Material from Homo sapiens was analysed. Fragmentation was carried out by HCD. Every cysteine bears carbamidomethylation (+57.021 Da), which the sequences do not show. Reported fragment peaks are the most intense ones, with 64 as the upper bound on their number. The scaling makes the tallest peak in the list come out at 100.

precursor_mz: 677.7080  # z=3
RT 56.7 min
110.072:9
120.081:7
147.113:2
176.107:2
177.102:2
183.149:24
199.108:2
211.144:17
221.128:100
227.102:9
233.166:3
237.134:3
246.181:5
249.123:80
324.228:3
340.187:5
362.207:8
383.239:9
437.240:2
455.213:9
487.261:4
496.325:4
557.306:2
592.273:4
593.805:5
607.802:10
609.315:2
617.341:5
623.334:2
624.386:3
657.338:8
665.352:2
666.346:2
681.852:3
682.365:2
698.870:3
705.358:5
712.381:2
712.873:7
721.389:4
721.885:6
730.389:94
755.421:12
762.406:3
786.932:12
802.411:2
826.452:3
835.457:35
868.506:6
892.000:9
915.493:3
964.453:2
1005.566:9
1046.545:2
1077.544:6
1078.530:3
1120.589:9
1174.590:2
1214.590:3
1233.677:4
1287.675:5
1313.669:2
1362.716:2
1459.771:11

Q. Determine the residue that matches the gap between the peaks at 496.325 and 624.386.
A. Taking the difference yields 128.061, in agreement with glutamine (Q), residue mass 128.059.

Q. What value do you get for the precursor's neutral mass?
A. 2030.102 Da [(m/z − 1.00728) × 3].

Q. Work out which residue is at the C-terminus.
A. The residue is lysine (K).

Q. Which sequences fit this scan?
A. TFLPLPEIDHIMQLHVK
Estimated probability: 99%
Close rivals: -

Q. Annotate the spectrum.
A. y1 147.113 | y2 246.181 | y3 383.239 | y4 496.325 | y5 624.386 | y6 755.421 | y7 868.506 | y8 1005.566 | y9 1120.589 | y10 1233.677 | y10++ 617.341 | y11 1362.716 | y12 1459.771 | y12++ 730.389 | y13++ 786.932 | y14++ 835.457 | y14+++ 557.306 | y15++ 892.000 | b2 249.123 | b3 362.207 | y12-H2O++ 721.389 | y14-H2O++ 826.452 | a2 221.128 | internal-LP-CO 183.149 | internal-PE-CO 199.108 | internal-LP 211.144 | internal-PE 227.102 | internal-HV 237.134 | internal-LPL 324.228 | internal-LPE 340.187 | internal-PLPE 437.240 | internal-PEID 455.213 | internal-PEIDH 592.273 | internal-PLPEID 665.352 | internal-PEIDHI 705.358 | imm H 110.072 | imm F 120.081 | y12-H2O++ isotope 721.885